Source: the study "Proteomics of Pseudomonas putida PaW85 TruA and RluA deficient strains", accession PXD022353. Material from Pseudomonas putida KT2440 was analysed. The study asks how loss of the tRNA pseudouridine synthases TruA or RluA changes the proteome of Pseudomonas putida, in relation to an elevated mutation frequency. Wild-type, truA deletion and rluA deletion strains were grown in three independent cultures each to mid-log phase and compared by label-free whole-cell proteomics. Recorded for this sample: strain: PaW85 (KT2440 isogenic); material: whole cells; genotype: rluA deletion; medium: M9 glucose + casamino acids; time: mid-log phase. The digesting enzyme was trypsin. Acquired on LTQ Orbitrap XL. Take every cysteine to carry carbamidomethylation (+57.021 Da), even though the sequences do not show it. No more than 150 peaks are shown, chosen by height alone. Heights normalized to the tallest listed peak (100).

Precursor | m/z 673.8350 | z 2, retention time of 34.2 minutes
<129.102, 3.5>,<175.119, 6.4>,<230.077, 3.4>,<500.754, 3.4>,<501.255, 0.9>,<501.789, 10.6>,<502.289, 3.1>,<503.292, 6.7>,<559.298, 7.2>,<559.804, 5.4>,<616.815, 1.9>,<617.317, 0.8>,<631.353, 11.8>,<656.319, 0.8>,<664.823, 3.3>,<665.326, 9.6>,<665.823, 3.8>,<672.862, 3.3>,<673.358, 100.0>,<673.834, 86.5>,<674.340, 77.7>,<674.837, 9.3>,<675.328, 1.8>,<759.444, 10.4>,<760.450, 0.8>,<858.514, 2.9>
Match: NDDGSVKQGSLAR
Conf.: secure
Modified residues: none
Formula: C53H91N19O22
Precursor error: -2.3 ppm
Intensity explained: 70%
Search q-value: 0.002
Species: Pseudomonas putida
Order taken from the database: G4-S5, G9-A12
Ions assigned: 175.119 y1; 230.077 b2; 501.789 y10^2; 502.289 y10^2 iso1; 503.292 y5; 559.298 y11^2; 559.804 y11^2 iso1; 616.815 y12^2; 617.317 y12^2 iso1; 631.353 y6; 664.823 prec-H2O^2; 665.326 prec-NH3^2; 665.823 prec-NH3^2 iso1; 673.834 prec^2; 674.340 prec^2 iso1; 674.837 prec^2 iso2; 759.444 y7; 760.450 y7 iso1; 858.514 y8